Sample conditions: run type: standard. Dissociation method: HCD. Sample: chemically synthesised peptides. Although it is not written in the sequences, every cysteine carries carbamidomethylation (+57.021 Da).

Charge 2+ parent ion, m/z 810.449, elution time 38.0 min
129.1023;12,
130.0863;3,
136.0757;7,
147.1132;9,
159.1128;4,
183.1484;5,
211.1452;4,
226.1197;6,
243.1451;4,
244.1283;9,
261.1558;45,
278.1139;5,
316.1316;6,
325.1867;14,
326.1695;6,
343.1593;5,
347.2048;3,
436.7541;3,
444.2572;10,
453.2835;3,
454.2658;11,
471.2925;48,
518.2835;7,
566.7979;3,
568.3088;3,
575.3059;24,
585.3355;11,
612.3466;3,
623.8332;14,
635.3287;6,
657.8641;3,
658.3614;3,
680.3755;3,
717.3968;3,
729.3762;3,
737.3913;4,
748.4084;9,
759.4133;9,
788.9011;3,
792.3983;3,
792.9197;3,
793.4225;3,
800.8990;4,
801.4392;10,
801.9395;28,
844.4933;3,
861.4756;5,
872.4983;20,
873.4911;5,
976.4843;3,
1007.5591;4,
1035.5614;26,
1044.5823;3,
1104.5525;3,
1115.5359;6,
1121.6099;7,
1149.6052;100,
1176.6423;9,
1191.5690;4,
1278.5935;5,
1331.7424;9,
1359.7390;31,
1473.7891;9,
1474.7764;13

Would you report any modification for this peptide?
No, none.

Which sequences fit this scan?
SVTRPAFLYNPLNK, probability 99%

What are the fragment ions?
1149.61 b10, 471.29 y4, 261.16 y2, 1359.74 b12, 801.94 precursor-NH3++, 1035.56 b9, 575.31 b10++, 872.50 b8, 623.83 b11++, 325.19 int. NPL, 129.10 y1-H2O, 585.34 y5, 454.27 y4-NH3, 801.44 precursor-H2O++, 444.26 b4, 1176.64 y10, 1331.74 a12, 1473.79 b13, 244.13 y2-NH3, 147.11 y1, 759.41 b7, 1121.61 a10, 136.08 Imm-Y, 518.28 b9++, 183.15 int. PL-CO, 861.48 y7, 278.11 int. YN, 243.15 y2-H2O, 159.11 a2, 211.15 int. PL, 737.39 b13++, 566.80 b10-NH3++, 568.31 y5-NH3, 436.75 b8++, 658.36 y11-NH3++, 680.38 b12++, 612.35 b6, 130.09 y1-NH3, 453.28 y4-H2O, 717.40 y12++